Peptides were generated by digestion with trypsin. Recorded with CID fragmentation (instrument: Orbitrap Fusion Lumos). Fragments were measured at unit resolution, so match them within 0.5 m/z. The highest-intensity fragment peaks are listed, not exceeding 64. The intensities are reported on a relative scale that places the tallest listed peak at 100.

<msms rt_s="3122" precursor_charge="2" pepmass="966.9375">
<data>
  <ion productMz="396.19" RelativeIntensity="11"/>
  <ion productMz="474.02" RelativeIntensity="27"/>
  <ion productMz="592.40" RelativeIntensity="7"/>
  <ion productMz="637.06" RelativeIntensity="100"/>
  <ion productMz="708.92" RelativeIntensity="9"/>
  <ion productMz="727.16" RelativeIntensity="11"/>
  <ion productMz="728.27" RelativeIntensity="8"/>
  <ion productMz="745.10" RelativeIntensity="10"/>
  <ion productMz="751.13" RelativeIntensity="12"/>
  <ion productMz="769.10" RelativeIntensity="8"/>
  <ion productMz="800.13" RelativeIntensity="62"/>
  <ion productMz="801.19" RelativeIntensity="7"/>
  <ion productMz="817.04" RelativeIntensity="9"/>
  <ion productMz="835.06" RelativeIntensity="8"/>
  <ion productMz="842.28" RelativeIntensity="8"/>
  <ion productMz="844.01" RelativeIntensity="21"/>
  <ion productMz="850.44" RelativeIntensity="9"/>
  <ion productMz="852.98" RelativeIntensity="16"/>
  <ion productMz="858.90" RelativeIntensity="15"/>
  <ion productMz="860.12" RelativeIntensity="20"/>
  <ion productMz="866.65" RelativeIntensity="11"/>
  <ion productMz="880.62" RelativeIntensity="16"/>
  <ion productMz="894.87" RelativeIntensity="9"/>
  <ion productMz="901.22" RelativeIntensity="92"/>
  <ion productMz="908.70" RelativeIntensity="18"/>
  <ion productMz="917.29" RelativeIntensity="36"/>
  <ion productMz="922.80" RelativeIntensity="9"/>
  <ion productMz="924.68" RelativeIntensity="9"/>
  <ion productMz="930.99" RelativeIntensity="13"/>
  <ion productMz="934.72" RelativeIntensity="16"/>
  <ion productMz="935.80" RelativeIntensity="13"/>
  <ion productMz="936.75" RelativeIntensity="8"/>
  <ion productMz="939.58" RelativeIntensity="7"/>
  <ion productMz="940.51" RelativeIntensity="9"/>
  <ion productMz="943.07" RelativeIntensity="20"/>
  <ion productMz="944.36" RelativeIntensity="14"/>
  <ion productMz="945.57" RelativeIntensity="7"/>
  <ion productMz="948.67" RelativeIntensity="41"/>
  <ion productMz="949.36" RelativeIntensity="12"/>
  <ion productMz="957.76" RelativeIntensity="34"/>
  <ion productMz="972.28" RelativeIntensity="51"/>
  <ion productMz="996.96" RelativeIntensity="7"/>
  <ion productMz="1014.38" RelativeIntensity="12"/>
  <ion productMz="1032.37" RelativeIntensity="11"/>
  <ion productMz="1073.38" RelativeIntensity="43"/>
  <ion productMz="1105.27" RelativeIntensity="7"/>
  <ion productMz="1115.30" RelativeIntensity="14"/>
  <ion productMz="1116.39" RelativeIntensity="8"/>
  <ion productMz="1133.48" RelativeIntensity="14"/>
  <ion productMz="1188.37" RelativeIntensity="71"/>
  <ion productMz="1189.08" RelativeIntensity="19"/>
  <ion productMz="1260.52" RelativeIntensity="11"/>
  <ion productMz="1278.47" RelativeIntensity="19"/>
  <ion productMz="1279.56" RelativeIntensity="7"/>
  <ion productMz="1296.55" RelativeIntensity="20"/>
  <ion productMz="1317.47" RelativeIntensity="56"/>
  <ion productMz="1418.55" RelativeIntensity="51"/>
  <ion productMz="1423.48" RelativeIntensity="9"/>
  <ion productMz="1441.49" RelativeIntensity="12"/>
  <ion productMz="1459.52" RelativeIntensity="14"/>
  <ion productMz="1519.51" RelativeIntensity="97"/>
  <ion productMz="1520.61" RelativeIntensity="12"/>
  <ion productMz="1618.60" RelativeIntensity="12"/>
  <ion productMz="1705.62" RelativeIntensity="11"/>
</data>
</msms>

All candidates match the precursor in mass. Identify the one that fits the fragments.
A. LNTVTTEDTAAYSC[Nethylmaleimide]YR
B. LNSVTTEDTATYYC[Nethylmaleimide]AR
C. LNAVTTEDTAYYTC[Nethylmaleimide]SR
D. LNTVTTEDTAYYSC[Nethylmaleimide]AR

LNSVTTEDTATYYC[Nethylmaleimide]AR, option B.

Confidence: 0.99
Peaks accounted for: 396.19 -> b4-18 | 474.02 -> y3 | 637.06 -> y4 | 727.16 -> b7-18 | 745.10 -> b7 | 800.13 -> y5 | 801.19 -> y5 iso1 | 842.28 -> b8-18 | 860.12 -> b8 | 901.22 -> y6 | 944.36 -> b9-17 | 957.76 -> precursor-18(2+) | 972.28 -> y7 | 1014.38 -> b10-18 | 1032.37 -> b10 | 1073.38 -> y8 | 1105.27 -> a11 | 1115.30 -> b11-18 | 1133.48 -> b11 | 1188.37 -> y9 | 1278.47 -> b12-18 | 1296.55 -> b12 | 1317.47 -> y10 | 1418.55 -> y11 | 1441.49 -> b13-18 | 1459.52 -> b13 | 1519.51 -> y12 | 1520.61 -> y12 iso1 | 1618.60 -> y13 | 1705.62 -> y14